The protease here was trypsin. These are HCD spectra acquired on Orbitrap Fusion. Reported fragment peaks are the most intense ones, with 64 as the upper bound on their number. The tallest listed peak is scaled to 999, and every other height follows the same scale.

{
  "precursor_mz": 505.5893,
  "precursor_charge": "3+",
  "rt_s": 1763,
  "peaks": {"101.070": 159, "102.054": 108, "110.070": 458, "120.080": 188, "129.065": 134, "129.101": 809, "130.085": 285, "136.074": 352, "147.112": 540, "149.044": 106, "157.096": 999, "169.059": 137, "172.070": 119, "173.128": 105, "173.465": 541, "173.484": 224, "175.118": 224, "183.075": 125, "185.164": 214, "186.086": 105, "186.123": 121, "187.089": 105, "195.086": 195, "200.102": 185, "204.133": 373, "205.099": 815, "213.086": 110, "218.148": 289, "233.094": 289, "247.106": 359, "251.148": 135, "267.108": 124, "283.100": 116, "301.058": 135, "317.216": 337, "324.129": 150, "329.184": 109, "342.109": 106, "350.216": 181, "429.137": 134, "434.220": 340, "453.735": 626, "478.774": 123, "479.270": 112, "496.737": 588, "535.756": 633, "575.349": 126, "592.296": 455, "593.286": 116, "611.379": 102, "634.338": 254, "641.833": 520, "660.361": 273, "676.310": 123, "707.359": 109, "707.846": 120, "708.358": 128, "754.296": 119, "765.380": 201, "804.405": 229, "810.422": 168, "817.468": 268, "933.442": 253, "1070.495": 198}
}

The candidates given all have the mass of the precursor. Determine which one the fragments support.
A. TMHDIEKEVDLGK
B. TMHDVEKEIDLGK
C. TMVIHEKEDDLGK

Option C. Per candidate, the matched b and y ions number 7 for A, 6 for B and 11 for C.

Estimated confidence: confident, 99%
Fragment ions: 147.112 is y1 +K; 204.133 is y2 +G; 317.216 is y3 +L; 676.310 is y6 +EDD; 804.405 is y7 +K; 933.442 is y8 +E; 1070.495 is y9 +H; 535.756 is y9 2+; 592.296 is y10 2+ +I; 641.833 is y11 2+ +V; 233.094 is b2 +TM; 129.101 is y1-H2O; 130.085 is y1-NH3; 186.123 is y2-H2O; 205.099 is a2; 350.216 is internal VIH; 102.054 is immonium E; 110.070 is immonium H